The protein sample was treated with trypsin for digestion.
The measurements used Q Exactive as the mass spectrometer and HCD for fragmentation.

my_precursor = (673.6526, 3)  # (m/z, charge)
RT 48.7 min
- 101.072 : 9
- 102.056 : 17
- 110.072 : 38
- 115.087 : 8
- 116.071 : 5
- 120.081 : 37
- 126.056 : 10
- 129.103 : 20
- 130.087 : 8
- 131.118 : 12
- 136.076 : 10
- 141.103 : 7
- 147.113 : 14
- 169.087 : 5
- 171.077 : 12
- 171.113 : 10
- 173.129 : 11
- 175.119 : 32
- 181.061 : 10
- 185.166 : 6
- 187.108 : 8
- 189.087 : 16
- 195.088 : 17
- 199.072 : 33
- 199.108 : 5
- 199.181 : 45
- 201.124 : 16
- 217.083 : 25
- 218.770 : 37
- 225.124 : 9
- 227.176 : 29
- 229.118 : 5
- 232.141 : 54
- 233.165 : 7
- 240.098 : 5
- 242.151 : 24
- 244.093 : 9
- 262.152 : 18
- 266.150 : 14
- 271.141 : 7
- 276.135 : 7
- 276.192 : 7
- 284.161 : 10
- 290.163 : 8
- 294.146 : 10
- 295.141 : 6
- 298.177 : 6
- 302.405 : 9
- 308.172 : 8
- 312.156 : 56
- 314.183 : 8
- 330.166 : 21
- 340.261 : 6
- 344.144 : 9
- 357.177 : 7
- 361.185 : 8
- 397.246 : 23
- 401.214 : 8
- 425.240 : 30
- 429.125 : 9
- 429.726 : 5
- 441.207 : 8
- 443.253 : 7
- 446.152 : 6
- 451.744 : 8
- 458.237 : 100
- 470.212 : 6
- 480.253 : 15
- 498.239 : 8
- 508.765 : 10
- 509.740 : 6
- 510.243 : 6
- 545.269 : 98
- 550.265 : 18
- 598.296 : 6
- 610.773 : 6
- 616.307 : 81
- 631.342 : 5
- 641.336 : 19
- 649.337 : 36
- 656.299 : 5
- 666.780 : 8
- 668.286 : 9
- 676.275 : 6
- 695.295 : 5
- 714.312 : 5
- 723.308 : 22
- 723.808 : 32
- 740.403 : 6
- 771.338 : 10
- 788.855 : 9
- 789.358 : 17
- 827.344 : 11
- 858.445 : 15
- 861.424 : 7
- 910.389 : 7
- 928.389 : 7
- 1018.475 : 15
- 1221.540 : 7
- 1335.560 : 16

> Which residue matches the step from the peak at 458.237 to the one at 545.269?
Gap of 87.032 observed, consistent with residue mass 87.032 for serine (S).

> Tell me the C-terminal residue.
Arginine, R.

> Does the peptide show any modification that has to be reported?
Yes, it is modified: carbamidomethylation on C10 and a diglycine remnant of ubiquitin on K11.

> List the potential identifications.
{"ESLLLQDSDC(+57.02)K(+114.04)ASPEGR": "very strong, 99%"}

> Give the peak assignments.
101.07	imm. Q
102.06	a1+
173.13	int(SL-CO)
175.12	y1+
189.09	a2+
199.07	b2-H2O+
199.18	int(LL-CO)
201.12	int(SL)
217.08	b2+
227.18	int(LL)
232.14	y2+
242.15	int(LQ)
244.09	int(QD)
312.16	b3-H2O+
314.18	int(K(+114.04)A)
330.17	b3+
340.26	int(LLL)
357.18	int(LQD)
361.19	y3+
401.21	int(K(+114.04)AS)
425.24	b4-H2O+
429.73	y7++
441.21	y4-NH3+
443.25	b4+
446.15	int(QDSD)
458.24	y4+
509.74	y8++
510.24	y8++ iso1
545.27	y5+
598.30	y6-H2O+
610.77	y10++
616.31	y6+
668.29	y11++
723.31	y12-H2O++
723.81	y12-NH3++
788.86	y13++
789.36	y13++ iso1
858.45	y7+
1018.48	y8+
1335.56	y11+

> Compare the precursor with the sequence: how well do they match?
The expected m/z is 673.6531, making the error -0.7 ppm.